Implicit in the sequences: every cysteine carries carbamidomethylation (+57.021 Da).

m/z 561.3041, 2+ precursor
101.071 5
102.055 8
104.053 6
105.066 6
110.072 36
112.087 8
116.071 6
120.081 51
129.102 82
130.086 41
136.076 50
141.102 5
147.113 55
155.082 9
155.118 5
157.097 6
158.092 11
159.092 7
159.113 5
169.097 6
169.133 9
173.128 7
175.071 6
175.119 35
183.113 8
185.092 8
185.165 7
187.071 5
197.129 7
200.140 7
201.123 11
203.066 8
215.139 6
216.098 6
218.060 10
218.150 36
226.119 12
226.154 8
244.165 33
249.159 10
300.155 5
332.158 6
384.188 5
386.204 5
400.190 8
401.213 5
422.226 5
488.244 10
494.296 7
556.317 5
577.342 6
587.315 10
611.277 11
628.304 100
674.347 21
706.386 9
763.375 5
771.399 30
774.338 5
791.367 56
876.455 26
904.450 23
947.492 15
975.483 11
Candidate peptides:
* RNELDYLAK (98%)
Mods: none; Theoretical neutral mass: 1120.5877 Da; Backbone bonds with an ion: 5 of 8; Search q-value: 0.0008; Source protein: Intermembrane space AAA protease IAP-1 (iap-1, Q1K519); Protein's organism: Neurospora crassa
Peaks accounted for:
102.06	Imm-E
112.09	Imm-R-NH3
129.10	y1-H2O
130.09	y1-NH3
136.08	Imm-Y
147.11	y1
200.14	y2-H2O
201.12	y2-NH3
218.15	y2
400.19	b3
488.24	b8^2
494.30	y4
611.28	b5-NH3
628.30	b5
763.38	a6
774.34	b6-NH3
791.37	b6
876.46	a7
904.45	b7
947.49	y8-H2O
975.48	b8

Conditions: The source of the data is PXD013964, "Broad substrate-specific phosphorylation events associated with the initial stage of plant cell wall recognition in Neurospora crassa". Biological source: Neurospora crassa. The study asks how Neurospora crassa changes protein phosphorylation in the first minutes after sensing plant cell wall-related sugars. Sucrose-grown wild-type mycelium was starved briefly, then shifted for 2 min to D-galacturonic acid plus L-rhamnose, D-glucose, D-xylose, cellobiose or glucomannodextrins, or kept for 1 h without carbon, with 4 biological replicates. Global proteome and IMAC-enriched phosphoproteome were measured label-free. Experimental condition: strain: FGSC 2489; genotype: wild type; medium: Vogel's salts, pre-grown on 2% sucrose; treatment: glucomannodextrins; dose: 2 mM; time: 2 minute. Digestion: trypsin. Instrument | Q Exactive.